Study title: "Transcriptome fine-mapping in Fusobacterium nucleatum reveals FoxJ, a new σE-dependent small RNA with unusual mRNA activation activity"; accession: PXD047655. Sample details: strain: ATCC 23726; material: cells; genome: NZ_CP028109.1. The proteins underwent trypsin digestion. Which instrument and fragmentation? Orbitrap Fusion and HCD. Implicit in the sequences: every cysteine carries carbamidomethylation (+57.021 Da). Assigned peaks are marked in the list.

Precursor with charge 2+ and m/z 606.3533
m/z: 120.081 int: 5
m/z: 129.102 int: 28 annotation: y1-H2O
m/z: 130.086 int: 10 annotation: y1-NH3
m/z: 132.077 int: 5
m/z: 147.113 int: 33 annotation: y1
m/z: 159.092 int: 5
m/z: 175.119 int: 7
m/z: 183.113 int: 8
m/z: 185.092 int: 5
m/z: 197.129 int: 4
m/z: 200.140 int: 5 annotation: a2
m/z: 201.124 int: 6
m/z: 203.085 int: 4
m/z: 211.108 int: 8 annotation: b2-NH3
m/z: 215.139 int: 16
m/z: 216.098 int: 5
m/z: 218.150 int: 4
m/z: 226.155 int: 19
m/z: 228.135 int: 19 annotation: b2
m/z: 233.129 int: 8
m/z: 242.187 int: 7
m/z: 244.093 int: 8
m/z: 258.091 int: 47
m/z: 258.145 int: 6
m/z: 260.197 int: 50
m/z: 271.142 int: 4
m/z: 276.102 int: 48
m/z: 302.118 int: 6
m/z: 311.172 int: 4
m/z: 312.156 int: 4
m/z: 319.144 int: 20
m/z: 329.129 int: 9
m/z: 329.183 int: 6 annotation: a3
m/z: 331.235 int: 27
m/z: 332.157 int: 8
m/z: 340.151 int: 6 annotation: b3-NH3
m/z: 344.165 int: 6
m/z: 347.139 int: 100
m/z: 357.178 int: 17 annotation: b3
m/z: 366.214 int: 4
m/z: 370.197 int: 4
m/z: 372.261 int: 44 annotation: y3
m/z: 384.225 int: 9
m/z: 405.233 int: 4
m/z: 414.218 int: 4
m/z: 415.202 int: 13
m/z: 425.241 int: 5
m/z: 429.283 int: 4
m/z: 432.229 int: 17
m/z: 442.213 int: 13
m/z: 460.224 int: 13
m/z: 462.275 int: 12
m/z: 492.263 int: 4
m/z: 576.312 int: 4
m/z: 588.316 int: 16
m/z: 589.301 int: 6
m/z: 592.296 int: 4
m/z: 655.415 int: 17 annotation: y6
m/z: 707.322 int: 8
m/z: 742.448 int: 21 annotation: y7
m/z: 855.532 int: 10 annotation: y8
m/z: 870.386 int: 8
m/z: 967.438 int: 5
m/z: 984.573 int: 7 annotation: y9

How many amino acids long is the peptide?
Residue count: 11.

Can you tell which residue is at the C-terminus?
Lysine, written K.

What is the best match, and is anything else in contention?
LNELSPSVPKK
Match confidence: 0.99
Also possible: nothing close

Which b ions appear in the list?
b2 and b3.

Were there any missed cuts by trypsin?
The enzyme failed to cut after K10, giving a count of 1.

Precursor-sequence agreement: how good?
We calculate m/z 606.3533, so the error is -0.1 ppm.

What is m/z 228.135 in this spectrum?
Peak at m/z 228.135, assigned b2: the first 2 residues (LN), charge 1+.